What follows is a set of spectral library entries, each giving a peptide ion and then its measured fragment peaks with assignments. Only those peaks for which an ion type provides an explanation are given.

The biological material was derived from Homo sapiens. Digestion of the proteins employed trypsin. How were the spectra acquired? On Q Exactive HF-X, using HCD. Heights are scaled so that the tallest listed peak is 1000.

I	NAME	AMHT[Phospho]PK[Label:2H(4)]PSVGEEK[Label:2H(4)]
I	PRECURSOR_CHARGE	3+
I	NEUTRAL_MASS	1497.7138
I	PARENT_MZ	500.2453
#mass, height, ion
203.086, 45, b(2)
230.181, 273, PK[Label:2H(4)] internal
262.171, 217, y(2)-H2O
269.106, 84, MH internal
280.181, 198, y(2)
319.080, 181, HT[Phospho] internal
322.133, 89, b(3)-H2O
326.681, 254, y(6)²⁺
340.146, 157, b(3)
375.204, 298, y(7)²⁺
391.213, 38, y(3)-H2O
423.182, 429, b(4)-H3PO4
432.889, 59, y(11)³⁺
450.124, 48, MHT[Phospho] internal
466.245, 189, y(4)
489.791, 60, y(9)²⁺
520.233, 116, b(5)-H3PO4
521.160, 101, b(4)
531.308, 105, y(10)-H3PO4²⁺
548.258, 61, HT[Phospho]PK[Label:2H(4)] internal
565.316, 172, y(5)
599.838, 219, y(11)-H3PO4²⁺
634.339, 47, y(6)-H2O
648.828, 76, y(11)²⁺
652.348, 306, y(6)
714.352, 35, y(12)²⁺
731.392, 83, y(7)-H2O
749.400, 1000, y(7)
978.575, 104, y(9)
Chance of being right: 99%

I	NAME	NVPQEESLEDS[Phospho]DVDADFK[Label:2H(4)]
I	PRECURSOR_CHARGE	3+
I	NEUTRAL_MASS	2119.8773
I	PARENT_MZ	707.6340
#mass, height, ion
201.124, 200, SL internal
214.119, 534, b(2)
215.140, 106, LE-CO internal
226.119, 877, PQ internal
243.133, 131, LE internal
298.207, 975, y(2)
302.100, 172, DAD internal
355.162, 732, PQE internal
413.235, 310, y(3)
482.190, 95, y(8)-NH3²⁺
484.204, 754, PQEE internal
484.274, 428, y(4)
499.224, 232, y(9)-H3PO4²⁺
571.237, 400, PQEES internal
599.299, 1000, y(5)
684.318, 214, PQEESL internal
698.367, 440, y(6)
766.339, 98, b(7)-H2O
784.348, 172, b(7)
882.414, 244, y(8)-H3PO4
897.423, 151, b(8)
905.405, 221, y(16)-H3PO4²⁺
997.441, 886, y(9)-H3PO4
1095.408, 122, y(9)
1126.483, 316, y(10)-H3PO4
1206.466, 138, y(10)-H2O
1239.570, 100, y(11)-H3PO4
1326.594, 187, y(12)-H3PO4
1584.677, 127, y(14)-H3PO4
Chance of being right: 99%

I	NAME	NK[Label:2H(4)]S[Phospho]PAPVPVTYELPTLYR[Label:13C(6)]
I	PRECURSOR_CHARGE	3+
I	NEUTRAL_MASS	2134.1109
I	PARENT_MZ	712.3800
#mass, height, ion
201.125, 26, VT internal
215.139, 23, TL internal
229.162, 23, b(2)-H2O
237.124, 155, TY-CO internal
247.171, 67, b(2)
265.119, 103, TY internal
280.166, 151, PVT-H2O internal
293.114, 81, YE internal
294.182, 25, PVP internal
298.177, 139, PVT internal
328.198, 114, y(5)²⁺
340.158, 32, b(6)²⁺
344.204, 22, y(2)
365.219, 33, PAPV internal
384.740, 26, y(6)²⁺
389.230, 47, b(8)-H3PO4²⁺
394.162, 72, TYE internal
438.222, 48, b(8)²⁺
457.289, 25, y(3)
461.239, 29, PVTY internal
484.282, 70, b(5)-H3PO4
494.302, 33, PVPVT internal
558.337, 74, y(4)
582.259, 106, b(5)
590.284, 84, PVTYE internal
637.384, 30, y(5)-H2O
638.363, 68, y(5)-NH3
655.388, 1000, y(5)
670.371, 56, y(11)-H2O²⁺
680.405, 327, b(7)-H3PO4
750.382, 23, a(7)
768.473, 429, y(6)
778.380, 263, b(7)
876.524, 44, b(9)-H3PO4
897.516, 432, y(7)
974.501, 34, b(9)
1057.543, 58, b(10)-H2O
1060.579, 357, y(8)
1143.615, 35, y(9)-H2O
1161.627, 567, y(9)
1260.691, 89, y(10)
1357.746, 139, y(11)
Chance of being right: 99%

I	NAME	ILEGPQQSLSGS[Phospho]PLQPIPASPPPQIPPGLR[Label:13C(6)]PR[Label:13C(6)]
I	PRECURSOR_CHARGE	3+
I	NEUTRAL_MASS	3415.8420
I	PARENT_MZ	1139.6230
#mass, height, ion
226.119, 61, PQ internal
227.176, 128, b(2)
278.193, 47, y(2)
283.140, 80, GPQ internal
354.179, 49, PQQ internal
354.240, 48, y(6)²⁺
402.766, 818, y(7)²⁺
411.199, 63, GPQQ internal
459.309, 69, y(8)²⁺
533.310, 50, PPPQI internal
571.866, 119, y(10)²⁺
620.395, 159, y(11)²⁺
668.917, 863, y(12)²⁺
712.436, 155, y(13)²⁺
766.409, 51, b(7)
787.489, 54, y(7)-NH3
796.479, 1000, y(15)²⁺
804.526, 316, y(7)
853.436, 47, b(8)
901.546, 591, y(17)²⁺
957.068, 74, y(18)-NH3²⁺
965.573, 83, y(18)²⁺
1070.646, 468, y(20)²⁺
1105.158, 58, y(21)-H3PO4²⁺
1133.671, 161, y(22)-H3PO4²⁺
1177.187, 266, y(23)-H3PO4²⁺
1179.591, 50, b(12)-H3PO4
1182.642, 52, y(22)²⁺
1226.181, 155, y(23)²⁺
1233.737, 132, y(24)-H3PO4²⁺
1277.244, 272, y(25)-H3PO4²⁺
1282.704, 71, y(24)²⁺
1326.239, 118, y(25)²⁺
1336.825, 90, y(12)
1341.271, 66, y(26)-H3PO4²⁺
1381.743, 70, y(26)-NH3²⁺
1453.823, 55, y(28)-H3PO4²⁺
1482.332, 66, y(29)-H3PO4²⁺
1482.829, 152, y(29)-H3PO4²⁺ M+1
1517.807, 94, b(15)-H3PO4
1531.313, 55, y(29)²⁺
1546.854, 67, y(30)-H3PO4²⁺
1586.836, 54, y(30)-H2O²⁺
1591.957, 50, y(15)
Chance of being right: 99%